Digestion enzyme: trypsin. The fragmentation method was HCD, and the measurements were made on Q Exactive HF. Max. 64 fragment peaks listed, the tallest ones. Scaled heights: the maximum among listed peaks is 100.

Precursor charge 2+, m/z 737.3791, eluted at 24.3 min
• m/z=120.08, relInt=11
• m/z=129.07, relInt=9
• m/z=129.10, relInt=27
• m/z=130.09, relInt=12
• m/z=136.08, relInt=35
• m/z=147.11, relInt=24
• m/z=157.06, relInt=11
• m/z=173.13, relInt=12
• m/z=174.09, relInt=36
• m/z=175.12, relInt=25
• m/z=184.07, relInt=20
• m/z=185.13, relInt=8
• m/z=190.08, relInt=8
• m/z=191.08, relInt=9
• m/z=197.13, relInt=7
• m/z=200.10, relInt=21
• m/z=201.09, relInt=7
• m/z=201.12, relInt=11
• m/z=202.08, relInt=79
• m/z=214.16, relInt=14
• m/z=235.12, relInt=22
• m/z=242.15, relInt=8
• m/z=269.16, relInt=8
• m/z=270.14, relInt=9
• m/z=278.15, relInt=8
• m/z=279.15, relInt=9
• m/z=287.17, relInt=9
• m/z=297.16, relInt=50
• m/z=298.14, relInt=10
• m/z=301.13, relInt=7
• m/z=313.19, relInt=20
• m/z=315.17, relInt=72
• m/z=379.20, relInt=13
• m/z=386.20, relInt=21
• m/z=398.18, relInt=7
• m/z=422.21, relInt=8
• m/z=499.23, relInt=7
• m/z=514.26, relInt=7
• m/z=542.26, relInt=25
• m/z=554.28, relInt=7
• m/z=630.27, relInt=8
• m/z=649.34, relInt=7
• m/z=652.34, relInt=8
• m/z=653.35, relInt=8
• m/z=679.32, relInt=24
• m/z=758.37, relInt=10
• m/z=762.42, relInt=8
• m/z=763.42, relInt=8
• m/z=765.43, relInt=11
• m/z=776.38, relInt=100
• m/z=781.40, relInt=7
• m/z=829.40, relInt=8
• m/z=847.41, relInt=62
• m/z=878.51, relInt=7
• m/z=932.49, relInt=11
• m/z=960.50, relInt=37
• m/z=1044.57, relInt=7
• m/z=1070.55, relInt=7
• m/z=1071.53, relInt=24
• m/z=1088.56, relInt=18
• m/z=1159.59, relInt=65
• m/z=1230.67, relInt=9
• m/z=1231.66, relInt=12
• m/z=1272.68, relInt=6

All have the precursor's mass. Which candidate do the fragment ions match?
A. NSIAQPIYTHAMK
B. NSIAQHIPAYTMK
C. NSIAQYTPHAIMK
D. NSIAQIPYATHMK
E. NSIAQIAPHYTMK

Choice E, NSIAQIAPHYTMK.

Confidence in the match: 0.99
Annotation:
- y1-18, 129.10
- y1-17, 130.09
- Y immonium, 136.08
- y1, 147.11
- int(SI-28), 173.13
- a2, 174.09
- b2-18, 184.07
- int(IA), 185.13
- int(AQ), 200.10
- int(SI), 201.12
- b2, 202.08
- int(QI-28), 214.16
- int(PH), 235.12
- int(QI), 242.15
- y2, 278.15
- a3, 287.17
- b3-18, 297.16
- b3-17, 298.14
- int(HY), 301.13
- int(IAQ), 313.19
- b3, 315.17
- y3, 379.20
- b4, 386.20
- int(PHY), 398.18
- int(PHYT), 499.23
- b5, 514.26
- y4, 542.26
- int(PHYTM), 630.27
- y5, 679.32
- y6-18, 758.37
- y6, 776.38
- y7-18, 829.40
- y7, 847.41
- y8, 960.50
- y9-18, 1070.55
- y9-17, 1071.53
- y9, 1088.56
- y10, 1159.59
- y11, 1272.68